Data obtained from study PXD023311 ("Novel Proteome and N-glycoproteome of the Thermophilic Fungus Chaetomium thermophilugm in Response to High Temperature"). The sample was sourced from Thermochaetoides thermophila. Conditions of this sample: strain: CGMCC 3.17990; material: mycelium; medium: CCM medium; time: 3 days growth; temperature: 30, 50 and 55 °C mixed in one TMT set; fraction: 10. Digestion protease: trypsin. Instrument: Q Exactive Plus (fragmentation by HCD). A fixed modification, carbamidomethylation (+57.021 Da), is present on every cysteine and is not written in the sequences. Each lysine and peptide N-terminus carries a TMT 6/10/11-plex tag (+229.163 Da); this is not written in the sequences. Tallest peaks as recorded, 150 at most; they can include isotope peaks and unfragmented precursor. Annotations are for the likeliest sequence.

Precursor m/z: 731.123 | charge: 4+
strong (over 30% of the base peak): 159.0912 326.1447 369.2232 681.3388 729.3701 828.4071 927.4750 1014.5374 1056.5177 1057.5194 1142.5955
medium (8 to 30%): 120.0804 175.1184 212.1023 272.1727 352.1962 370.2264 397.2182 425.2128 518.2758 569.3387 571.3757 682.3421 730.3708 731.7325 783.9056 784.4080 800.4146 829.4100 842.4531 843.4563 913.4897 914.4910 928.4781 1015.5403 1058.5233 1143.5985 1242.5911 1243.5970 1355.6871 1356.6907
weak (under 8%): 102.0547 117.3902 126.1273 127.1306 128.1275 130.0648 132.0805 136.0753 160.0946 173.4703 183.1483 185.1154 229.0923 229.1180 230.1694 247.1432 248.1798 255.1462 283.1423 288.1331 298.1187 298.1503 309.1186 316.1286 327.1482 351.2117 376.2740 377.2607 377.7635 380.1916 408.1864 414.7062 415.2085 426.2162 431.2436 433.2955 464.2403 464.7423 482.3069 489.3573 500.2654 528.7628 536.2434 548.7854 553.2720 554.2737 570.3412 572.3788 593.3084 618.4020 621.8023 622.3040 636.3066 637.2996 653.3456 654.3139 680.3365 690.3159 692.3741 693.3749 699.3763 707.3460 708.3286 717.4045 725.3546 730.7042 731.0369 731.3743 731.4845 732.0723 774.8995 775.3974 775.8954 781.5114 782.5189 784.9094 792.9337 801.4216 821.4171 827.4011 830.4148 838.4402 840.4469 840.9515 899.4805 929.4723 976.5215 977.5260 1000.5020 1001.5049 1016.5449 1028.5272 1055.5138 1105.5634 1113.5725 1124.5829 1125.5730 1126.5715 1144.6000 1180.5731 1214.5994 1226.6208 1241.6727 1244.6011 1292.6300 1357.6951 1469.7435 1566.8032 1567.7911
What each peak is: E immonium = 102.0547, F immonium = 120.0804, reporter = 126.1273, reporter = 127.1306, reporter = 128.1275, Y immonium = 136.0753, W immonium = 159.0912, W immonium+i = 160.0946, y1 = 175.1184, y3^2 = 185.1154, PN internal = 212.1023, NN internal = 229.0923, VE internal = 229.1180, cleaved tag = 230.1694, FV internal = 247.1432, y2-NH3 = 255.1462, y2 = 272.1727, EW-CO internal = 288.1331, EW-H2O internal = 298.1187, EW internal = 316.1286, PNN internal = 326.1447, PNN internal+i = 327.1482, y3-H2O = 351.2117, y3-NH3 = 352.1962, y3 = 369.2232, y3+i = 370.2264, PNNV internal = 425.2128, PNNV internal+i = 426.2162, b2 = 431.2436, y4 = 482.3069, b3-H2O = 500.2654, b3 = 518.2758, PNNVQ internal = 553.2720, PNNVQ internal+i = 554.2737, y5 = 569.3387, y5+i = 570.3412, a4 = 653.3456, b4 = 681.3388, b4+i = 682.3421, y6 = 729.3701, y6+i = 730.3708, y6+2i = 731.3743, y14-H2O^2 = 774.8995, y14-NH3^2 = 775.3974, y14-NH3^2+i = 775.8954, y14^2 = 783.9056, y14^2+i = 784.4080, y14^2+2i = 784.9094, a5 = 800.4146, a5+i = 801.4216, b5 = 828.4071, b5+i = 829.4100, b5+2i = 830.4148, y15^2 = 840.4469, y15^2+i = 840.9515, y7 = 842.4531, y7+i = 843.4563, a6 = 899.4805, y8 = 913.4897, y8+i = 914.4910, b6 = 927.4750, b6+i = 928.4781, y9 = 1014.5374, y9+i = 1015.5403, y9+2i = 1016.5449, a7 = 1028.5272, b7 = 1056.5177, b7+i = 1057.5194, b7+2i = 1058.5233, y10-H2O = 1124.5829, y10-NH3 = 1125.5730, y10-NH3+i = 1126.5715, y10 = 1142.5955, y10+i = 1143.5985, y10+2i = 1144.6000, a8 = 1214.5994, y11 = 1241.6727, b8 = 1242.5911, b8+i = 1243.5970, b8+2i = 1244.6011, b9 = 1355.6871, b9+i = 1356.6907, b9+2i = 1357.6951, y13 = 1469.7435
Ranked matches:
* NSSYFVEWIPNNVQTALCSIPPR, probability 0.99
Modified residues: only the fixed ones | Cleavages seen: 20 of 22 | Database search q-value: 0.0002 | Taxon: Chaetomium thermophilum | Observed mass: 2920.463 Da